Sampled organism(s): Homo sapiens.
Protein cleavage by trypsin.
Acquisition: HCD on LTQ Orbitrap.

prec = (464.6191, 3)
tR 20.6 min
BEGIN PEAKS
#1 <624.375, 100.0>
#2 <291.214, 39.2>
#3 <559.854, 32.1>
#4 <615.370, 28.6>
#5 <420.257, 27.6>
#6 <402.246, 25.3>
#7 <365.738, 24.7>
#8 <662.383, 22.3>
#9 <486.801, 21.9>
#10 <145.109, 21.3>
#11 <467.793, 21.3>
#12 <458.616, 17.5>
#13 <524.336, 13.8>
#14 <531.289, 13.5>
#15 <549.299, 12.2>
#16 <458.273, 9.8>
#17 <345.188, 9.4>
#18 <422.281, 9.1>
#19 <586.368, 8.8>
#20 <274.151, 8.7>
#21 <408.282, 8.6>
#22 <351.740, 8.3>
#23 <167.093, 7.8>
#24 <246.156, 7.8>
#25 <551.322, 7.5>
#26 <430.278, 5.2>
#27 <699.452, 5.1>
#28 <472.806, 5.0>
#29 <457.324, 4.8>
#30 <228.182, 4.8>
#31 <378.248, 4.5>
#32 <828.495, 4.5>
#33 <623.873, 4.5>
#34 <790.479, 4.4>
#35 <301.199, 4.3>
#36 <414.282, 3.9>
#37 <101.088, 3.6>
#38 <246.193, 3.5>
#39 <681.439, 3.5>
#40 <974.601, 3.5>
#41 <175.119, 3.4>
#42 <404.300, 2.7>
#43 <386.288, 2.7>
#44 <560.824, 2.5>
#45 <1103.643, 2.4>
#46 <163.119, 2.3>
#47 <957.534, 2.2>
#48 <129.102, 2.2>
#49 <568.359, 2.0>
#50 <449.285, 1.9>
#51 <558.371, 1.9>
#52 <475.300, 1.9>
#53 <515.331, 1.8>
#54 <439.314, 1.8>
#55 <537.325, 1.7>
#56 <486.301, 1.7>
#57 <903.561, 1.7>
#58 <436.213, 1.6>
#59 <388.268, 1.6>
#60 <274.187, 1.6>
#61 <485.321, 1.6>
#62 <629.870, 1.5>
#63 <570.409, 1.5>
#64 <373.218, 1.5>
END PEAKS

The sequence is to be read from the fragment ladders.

The precursor has m/z 464.6191 and charge 3+, which gives a neutral mass of 1390.835 Da.

y series, C-terminal residue first, counted from water plus a proton (19.018):
y1 291.214: +272.196 = K(+144.10)
y2 420.257: +129.043 = E
y3 549.299: +129.042 = E
y4 662.383: +113.084 = L/I
Remainder from the last y ion to MH+: 729.46 = a stretch that the mass alone does not identify

Stepping through the b ions from the N-terminus, beginning from a proton (1.007):
b1 274.151: +273.144 = E with the terminal +144.10
b2 345.188: +71.037 = A
b3 458.273: +113.085 = L/I

Joining the ladders at b 458.273 and y 662.383: 272.19 = K(+144.10)

Record: peptide [iTRAQ4plex]-EALK[iTRAQ4plex]LEEK[iTRAQ4plex], matched; mass 1390.840 Da, calculated. Caveat: nothing in these steps tells L from I.

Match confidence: confident
Fragment assignments: [(291.21, "y_1 +K[iTRAQ4plex]"), (420.26, "y_2 +E"), (549.30, "y_3 +E"), (662.38, "y_4 +L"), (467.79, "y_5(2+) +K[iTRAQ4plex]"), (524.34, "y_6(2+) +L"), (559.85, "y_7(2+) +A"), (274.15, "b_1 +[iTRAQ4plex]-E"), (345.19, "b_2 +A"), (458.27, "b_3 +L"), (365.74, "b_4(2+) +K[iTRAQ4plex]"), (422.28, "b_5(2+) +L"), (486.80, "b_6(2+) +E"), (551.32, "b_7(2+) +E"), (274.19, "y_1-NH3"), (402.25, "y_2-H2O"), (531.29, "y_3-H2O"), (515.33, "y_6-H2O(2+)"), (246.16, "a_1"), (430.28, "a_3"), (458.62, "precursor-H2O(3+)"), (386.29, "int. LK[iTRAQ4plex]"), (457.32, "int. ALK[iTRAQ4plex]"), (570.41, "int. ALK[iTRAQ4plex]L"), (145.11, "intact tag")]